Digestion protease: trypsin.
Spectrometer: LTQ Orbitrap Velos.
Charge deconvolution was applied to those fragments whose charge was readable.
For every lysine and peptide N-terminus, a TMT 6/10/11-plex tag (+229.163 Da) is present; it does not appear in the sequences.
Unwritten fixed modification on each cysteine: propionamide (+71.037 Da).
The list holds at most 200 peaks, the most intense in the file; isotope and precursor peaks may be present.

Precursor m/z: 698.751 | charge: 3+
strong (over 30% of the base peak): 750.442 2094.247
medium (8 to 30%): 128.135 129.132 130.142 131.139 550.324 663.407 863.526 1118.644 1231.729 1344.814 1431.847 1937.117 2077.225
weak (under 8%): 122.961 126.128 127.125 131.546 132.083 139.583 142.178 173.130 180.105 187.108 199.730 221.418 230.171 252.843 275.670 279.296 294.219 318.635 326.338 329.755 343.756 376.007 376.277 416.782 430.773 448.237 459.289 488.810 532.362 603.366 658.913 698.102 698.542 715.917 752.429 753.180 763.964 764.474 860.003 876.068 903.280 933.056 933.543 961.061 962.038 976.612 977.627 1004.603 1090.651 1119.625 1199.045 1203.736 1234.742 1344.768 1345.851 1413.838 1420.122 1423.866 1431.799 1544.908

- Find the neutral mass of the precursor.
  Neutral mass = 3 × (m/z − 1.00728) = 2093.231 Da.

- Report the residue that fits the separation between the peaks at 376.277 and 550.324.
  The step is 174.047; cysteine (C) with propionamide has residue mass 174.046 and matches it.

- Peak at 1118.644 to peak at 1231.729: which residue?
  The spacing comes out at 113.085. That corresponds to leucine or isoleucine (L/I), residue mass 113.084.

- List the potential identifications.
  KVCGSNLLSICK
Assignment confidence: 0.99

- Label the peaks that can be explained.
  376.28  y1 +K
550.32  y2 +C
663.41  y3 +I
750.44  y4 +S
863.53  y5 +L
976.61  y6 +L
488.81  y6(2+)
1090.65  y7 +N
294.22  b1(2+) +K
343.76  b2(2+) +V
430.77  b3(2+) +C
459.29  b4(2+) +G
1004.60  b5 +S
1118.64  b6 +N
1231.73  b7 +L
1344.81  b8 +L
1431.85  b9 +S
1413.84  b9-H2O
763.96  b10-H2O(2+)
1203.74  a7
2094.25  precursor
230.17  intact tag
126.13  reporter
127.13  reporter
128.14  reporter
129.13  reporter
130.14  reporter
131.14  reporter

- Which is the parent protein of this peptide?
  Myelin proteolipid protein (Plp1, P60202), residues 218 to 229.

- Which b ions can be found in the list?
  b1, b2, b3, b4, b5, b6, b7, b8 and b9.

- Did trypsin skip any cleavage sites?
  Yes, 1: after K1.

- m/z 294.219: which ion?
  m/z 294.219 is b1(2+): the first residue (K), charge 2+.